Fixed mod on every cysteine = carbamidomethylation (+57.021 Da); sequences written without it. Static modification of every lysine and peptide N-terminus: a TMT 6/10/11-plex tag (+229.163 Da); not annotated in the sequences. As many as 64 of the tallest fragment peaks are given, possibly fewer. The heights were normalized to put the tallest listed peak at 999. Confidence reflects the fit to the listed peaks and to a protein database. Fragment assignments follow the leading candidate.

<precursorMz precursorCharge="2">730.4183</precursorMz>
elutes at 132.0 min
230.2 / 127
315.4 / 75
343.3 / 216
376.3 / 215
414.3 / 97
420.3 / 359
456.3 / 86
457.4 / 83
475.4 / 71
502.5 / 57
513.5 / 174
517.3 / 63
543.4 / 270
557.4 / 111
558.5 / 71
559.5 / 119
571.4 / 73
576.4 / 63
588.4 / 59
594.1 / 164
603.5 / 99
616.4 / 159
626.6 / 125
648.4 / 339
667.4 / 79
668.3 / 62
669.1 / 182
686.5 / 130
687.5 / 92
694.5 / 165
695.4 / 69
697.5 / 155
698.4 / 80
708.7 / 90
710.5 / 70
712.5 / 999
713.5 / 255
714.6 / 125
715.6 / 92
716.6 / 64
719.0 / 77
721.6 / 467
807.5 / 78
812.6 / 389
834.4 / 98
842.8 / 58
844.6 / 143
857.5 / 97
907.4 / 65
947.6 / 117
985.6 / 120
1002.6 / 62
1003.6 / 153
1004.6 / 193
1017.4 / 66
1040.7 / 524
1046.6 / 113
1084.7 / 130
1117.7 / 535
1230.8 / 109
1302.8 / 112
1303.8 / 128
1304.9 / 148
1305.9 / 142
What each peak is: 420.3 is y4, 648.4 is y6, 834.4 is y8, 947.6 is y9, 1046.6 is y10, 1117.7 is y11, 559.5 is y11(2+), 343.3 is b1, 414.3 is b2, 513.5 is b3, 626.6 is b4, 697.5 is b5, 812.6 is b6, 1040.7 is b8, 517.3 is y5-H2O, 315.4 is a1, 721.6 is parent-H2O(2+), 698.4 is b5+i
First choice: IAVIADLDTGSR (confidence 99%)
Modifications: only the fixed ones | Error: -1.7 ppm | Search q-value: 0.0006 | Source protein: Soluble calcium-activated nucleotidase 1 (Cant1, Q8VCF1) | Location: 109-120 | Organism: Mus musculus | Precursor neutral mass: 1458.822 Da | Order not fixed by the main ion series: L7-D8, T9-R12

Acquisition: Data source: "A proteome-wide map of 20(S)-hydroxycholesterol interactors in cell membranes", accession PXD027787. The origin of the sample is Mus musculus. Conditions of this sample: strain: NIH3T3; material: cell lysate; extract: biotinylated 20(S)-hydroxycholesterol probe pulldown; method: TMT6plex labelling, real-time search. Enzyme used for proteolysis: trypsin. For these spectra the fragmentation method was CID. Expect fragment mass errors of up to 0.5 m/z.